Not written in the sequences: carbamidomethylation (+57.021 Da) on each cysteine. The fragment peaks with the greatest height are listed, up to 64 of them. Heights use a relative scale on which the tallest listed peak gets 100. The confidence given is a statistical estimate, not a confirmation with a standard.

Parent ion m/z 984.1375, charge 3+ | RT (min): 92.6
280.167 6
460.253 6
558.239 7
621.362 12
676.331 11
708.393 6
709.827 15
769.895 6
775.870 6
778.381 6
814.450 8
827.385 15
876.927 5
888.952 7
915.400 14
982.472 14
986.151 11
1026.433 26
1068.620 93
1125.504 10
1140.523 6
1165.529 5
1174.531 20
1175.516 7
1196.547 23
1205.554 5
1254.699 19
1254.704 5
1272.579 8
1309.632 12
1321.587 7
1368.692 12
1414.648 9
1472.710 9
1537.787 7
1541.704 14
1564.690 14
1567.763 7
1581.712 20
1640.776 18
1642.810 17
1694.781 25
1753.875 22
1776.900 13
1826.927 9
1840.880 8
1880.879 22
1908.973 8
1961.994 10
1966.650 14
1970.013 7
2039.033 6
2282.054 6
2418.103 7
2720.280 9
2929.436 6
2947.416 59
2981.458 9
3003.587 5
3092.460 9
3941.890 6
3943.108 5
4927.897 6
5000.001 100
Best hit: AEDEIEDIQQEIQVLSQCNSPYITK (confidence 90%)
Elemental formula: C125H200N32O48S
Theoretical neutral mass: 2949.3913 Da
Intensity explained: 18%
Residues whose order the peaks leave open: A1-I5, E6-I8, Q9-I12, C18-N19, P21-K25
Peak identities: 621.362 (y5+) | 708.393 (y6+) | 982.472 (y8+) | 1537.787 (y13+) | 558.239 (b5+) | 915.400 (b8+) | 1541.704 (b13+) | 1640.776 (b14+) | 1753.875 (b15+) | 1840.880 (b16+) | 1309.632 (y22-NH3++) | 1026.433 (b9-NH3+)
Apparently also in the isolation window: HWFENIYGQPLSIGIAVDQCYDIGR (3+), giving 460.253 (y4+) | 827.385 (b6+) | 1125.504 (y9+) | 1196.547 (y10+) | 1272.579 (b10+) | 1472.710 (b12+) | 1642.810 (b14+) | 1776.900 (y16+) | 1826.927 (b16+) | 1961.994 (y18+) | 2720.280 (b23+)

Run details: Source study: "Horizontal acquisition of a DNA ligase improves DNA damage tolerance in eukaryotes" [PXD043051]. Source organism: Adineta vaga. Experimental condition: material: whole animal soluble protein extract. Proteins were subjected to digestion with trypsin. For these measurements the instrument was timsTOF Pro.